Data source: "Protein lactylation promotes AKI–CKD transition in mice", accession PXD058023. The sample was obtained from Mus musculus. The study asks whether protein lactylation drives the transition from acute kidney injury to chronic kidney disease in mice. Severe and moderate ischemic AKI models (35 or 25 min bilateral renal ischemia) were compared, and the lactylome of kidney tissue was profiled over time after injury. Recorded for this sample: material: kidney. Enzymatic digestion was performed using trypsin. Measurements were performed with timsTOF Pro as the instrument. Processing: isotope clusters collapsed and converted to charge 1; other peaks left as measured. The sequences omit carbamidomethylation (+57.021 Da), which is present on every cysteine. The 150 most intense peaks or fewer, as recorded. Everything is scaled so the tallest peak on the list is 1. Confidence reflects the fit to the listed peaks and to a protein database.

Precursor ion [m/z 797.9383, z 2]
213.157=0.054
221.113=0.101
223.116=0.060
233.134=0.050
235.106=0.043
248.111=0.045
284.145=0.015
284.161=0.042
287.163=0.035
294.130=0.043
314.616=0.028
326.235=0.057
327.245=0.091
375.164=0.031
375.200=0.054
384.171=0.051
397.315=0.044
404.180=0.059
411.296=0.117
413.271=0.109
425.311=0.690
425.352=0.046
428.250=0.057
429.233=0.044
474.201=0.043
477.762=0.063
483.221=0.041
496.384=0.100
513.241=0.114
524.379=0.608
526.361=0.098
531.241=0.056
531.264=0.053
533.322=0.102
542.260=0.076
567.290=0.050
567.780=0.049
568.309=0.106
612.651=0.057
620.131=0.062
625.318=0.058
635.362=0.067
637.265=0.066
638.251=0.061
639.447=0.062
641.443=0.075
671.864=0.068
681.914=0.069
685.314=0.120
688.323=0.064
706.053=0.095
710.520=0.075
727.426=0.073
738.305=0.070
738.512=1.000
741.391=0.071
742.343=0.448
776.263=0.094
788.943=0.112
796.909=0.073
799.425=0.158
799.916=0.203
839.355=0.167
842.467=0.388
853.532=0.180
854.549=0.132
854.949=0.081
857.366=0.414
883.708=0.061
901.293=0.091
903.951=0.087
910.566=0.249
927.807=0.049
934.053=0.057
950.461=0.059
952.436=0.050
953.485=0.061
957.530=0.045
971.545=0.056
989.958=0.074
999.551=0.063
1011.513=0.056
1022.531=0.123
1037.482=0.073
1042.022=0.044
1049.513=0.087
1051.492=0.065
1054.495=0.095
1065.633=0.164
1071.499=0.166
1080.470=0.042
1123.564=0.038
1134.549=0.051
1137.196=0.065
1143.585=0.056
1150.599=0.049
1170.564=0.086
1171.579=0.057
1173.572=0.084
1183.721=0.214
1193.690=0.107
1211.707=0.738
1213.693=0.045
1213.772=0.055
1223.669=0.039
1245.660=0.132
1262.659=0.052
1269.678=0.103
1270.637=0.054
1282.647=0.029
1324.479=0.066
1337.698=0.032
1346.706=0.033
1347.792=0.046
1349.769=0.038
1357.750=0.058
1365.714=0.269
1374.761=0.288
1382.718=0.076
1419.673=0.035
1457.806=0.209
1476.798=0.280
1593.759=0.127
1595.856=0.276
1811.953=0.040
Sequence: VIIVVK(+86.04)DGPGFYTT (prob. 90%)
Modifications: hydroxyisobutyrylation on K6
Formula: C76H119N15O22
Precursor error: -2.1 ppm
Explained intensity: 48%
Backbone bonds with an ion: 9 of 13
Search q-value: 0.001
Protein: Trifunctional enzyme subunit alpha, mitochondrial (Hadha, Q8BMS1)
Termini: one end was not made by the enzyme
Order not fixed by the main ion series: V1-I2, I3-V4, P9-G10
Explained peaks:
221.11	y2
384.17	y3
531.24	y4
685.31	y6
742.34	y7
857.37	y8
1071.50	y9
1170.56	y10
1382.72	y12
213.16	b2
425.31	b4
524.38	b5
738.51	b6
853.53	b7
910.57	b8
1211.71	b11
1374.76	b12
513.24	y4-H2O
839.36	y8-H2O
1365.71	y12-NH3
1193.69	b11-H2O
1357.75	b12-NH3
1457.81	b13-H2O
397.32	a4
496.38	a5
710.52	a6
788.94	prec-H2O++
429.23	int(VK(+86.04)D)
526.36	int(IVVK(+86.04))